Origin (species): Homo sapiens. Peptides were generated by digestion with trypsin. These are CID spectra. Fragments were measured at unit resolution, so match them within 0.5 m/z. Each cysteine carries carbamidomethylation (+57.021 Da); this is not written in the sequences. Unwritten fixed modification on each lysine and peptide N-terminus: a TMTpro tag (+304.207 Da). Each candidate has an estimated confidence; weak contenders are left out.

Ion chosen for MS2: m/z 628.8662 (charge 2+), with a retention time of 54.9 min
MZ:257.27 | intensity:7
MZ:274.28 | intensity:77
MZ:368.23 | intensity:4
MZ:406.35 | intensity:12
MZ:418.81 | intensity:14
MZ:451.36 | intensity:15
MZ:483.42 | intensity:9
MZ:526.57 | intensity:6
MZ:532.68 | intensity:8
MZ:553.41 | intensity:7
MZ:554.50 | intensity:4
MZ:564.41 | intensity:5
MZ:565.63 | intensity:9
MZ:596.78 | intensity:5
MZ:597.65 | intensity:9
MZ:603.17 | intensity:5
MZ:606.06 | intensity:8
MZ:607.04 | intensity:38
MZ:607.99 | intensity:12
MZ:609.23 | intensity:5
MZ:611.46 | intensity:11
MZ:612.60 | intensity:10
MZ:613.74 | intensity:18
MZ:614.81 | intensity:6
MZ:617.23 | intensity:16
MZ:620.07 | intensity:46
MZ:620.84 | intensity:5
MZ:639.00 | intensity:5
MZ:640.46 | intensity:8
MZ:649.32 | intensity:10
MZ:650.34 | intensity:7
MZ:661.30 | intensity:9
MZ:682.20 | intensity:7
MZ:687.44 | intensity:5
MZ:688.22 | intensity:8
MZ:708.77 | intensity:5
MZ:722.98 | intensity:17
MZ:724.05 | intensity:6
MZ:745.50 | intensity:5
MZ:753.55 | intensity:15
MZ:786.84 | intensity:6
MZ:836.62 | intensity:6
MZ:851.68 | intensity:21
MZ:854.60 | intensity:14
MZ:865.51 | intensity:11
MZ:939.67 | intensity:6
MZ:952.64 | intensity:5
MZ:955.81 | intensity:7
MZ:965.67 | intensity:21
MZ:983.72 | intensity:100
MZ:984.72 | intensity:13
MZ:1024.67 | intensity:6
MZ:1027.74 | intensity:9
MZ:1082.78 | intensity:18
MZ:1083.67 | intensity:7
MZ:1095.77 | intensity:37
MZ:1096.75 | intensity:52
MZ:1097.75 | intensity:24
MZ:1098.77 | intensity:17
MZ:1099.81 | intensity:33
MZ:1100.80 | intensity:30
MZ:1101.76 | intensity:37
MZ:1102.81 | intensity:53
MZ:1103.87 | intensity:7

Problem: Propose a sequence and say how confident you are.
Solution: TFSLTEVR
Reliability: confident
Alternative assignments: none in contention

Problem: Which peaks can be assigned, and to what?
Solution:
ion	m/z
y2	274.28
y7	851.68
b1	406.35
b2	553.41
b3	640.46
b4	753.55
b5	854.60
b6	983.72
b7	1082.78
y2-NH3	257.27
y6-NH3	687.44
b5-H2O	836.62
b6-H2O	965.67
p-H2O(2+)	620.07
b6 M+1	984.72
b7 M+1	1083.67

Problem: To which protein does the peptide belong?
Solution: Chromosome-associated kinesin KIF4A (KIF4A, O95239), residues 799 to 806.

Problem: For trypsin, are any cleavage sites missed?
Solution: There are none.